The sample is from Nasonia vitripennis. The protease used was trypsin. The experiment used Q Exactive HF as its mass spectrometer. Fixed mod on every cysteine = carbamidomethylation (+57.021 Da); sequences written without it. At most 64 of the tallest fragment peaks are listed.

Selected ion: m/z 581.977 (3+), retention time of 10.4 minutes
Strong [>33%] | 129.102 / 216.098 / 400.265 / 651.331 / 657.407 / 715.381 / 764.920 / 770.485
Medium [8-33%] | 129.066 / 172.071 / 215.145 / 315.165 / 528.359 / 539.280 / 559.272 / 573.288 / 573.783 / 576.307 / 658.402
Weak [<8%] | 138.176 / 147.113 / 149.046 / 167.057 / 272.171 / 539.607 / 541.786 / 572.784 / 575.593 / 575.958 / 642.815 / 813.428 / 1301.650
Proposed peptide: TNVKNCEQLEKPRK
Reliability: 0.99
Modified residues: only the fixed ones
Calculated mass: 1742.9098 Da
Matched intensity: 77%
Bonds covered: 8 of 13
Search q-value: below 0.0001
Protein match: Chitin-binding type-2 domain-containing protein (100122740, A0A7M7HDI1)
Organism: Nasonia vitripennis
Measured neutral mass: 1742.909 Da
Explained peaks: 147.113 (y1); 400.265 (y3); 528.359 (y4); 657.407 (y5); 770.485 (y6); 1301.650 (y10); 651.331 (y10(2+)); 715.381 (y11(2+)); 764.920 (y12(2+)); 216.098 (b2); 315.165 (b3); 129.102 (y1-H2O); 642.815 (y10-NH3(2+)); 813.428 (y13-NH3(2+)); 576.307 (prec-NH3(3+))